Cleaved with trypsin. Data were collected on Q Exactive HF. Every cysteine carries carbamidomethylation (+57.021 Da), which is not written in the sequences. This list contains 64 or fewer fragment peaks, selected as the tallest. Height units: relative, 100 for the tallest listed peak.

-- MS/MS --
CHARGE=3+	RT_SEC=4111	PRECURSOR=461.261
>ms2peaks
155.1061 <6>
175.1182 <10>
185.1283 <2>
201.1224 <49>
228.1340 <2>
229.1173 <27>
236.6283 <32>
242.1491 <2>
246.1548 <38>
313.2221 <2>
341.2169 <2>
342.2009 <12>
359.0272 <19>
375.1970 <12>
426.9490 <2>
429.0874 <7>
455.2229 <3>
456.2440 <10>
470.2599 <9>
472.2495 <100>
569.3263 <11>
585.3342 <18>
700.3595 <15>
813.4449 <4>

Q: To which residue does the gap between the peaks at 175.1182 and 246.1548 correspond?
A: A residue mass of 71.0371, that of alanine (A), matches the observed gap of 71.0366.

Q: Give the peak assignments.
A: {"175.1182": "y1", "246.1548": "y2", "375.1970": "y3", "472.2495": "y4", "236.6283": "y4++", "585.3342": "y5", "700.3595": "y6", "813.4449": "y7", "229.1173": "b2", "342.2009": "b3", "470.2599": "b5", "569.3263": "b6", "455.2229": "y4-NH3", "201.1224": "a2", "185.1283": "internal LA", "228.1340": "internal AGV", "242.1491": "internal LAG", "341.2169": "internal LAGV"}

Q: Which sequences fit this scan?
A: DLLAGVLDIPEAR
ID confidence: 99%

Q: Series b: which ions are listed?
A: b2, b3, b5 and b6.

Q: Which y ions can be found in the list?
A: y1, y2, y3, y4, y5, y6 and y7.

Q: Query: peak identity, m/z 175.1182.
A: m/z 175.1182 is due to y1, that is, the last residue (R), charge 1+.

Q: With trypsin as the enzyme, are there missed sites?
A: None.